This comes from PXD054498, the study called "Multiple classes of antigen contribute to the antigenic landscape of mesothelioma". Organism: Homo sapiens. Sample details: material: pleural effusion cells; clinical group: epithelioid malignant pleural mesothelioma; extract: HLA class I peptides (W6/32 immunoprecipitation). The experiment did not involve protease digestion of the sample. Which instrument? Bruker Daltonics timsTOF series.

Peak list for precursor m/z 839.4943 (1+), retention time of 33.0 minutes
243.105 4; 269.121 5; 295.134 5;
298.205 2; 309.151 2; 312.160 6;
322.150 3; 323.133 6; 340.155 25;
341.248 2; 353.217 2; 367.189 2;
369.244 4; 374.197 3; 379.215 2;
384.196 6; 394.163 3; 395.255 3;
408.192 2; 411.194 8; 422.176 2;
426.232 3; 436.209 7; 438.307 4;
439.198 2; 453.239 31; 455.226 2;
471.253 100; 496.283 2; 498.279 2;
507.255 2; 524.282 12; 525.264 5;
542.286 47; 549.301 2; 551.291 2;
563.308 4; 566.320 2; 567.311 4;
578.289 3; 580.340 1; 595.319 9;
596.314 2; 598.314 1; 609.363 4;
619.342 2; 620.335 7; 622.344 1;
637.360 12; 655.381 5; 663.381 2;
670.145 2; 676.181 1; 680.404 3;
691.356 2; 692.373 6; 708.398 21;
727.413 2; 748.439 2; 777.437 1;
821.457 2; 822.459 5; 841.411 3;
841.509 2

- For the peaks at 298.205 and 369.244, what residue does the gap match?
  Gap: 71.039 | Match: alanine (A) | Residue mass: 71.037

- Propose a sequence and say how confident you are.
  1. IAIAPNGAL - 0.99

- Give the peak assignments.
  243.105: int. NGA; 269.121: int. PNG; 298.205: b3; 340.155: int. APNG; 341.248: a4; 353.217: int. AIAP; 369.244: b4; 374.197: y4; 471.253: y5; 525.264: y6-NH3; 542.286: y6; 563.308: b6-NH3; 580.340: b6; 609.363: a7; 619.342: b7-H2O; 620.335: b7-NH3; 637.360: b7; 655.381: y7; 680.404: a8; 691.356: b8-NH3; 708.398: b8; 822.459: precursor-NH3

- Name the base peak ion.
  m/z 471.253 = y5; the last 5 residues (PNGAL), charge 1+.

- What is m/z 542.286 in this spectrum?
  Identity of m/z 542.286: y6 - the last 6 residues (APNGAL), charge 1+.

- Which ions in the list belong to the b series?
  b3, b4, b6, b7 and b8.

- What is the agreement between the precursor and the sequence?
  -5.0 ppm, based on a calculated m/z of 839.4985.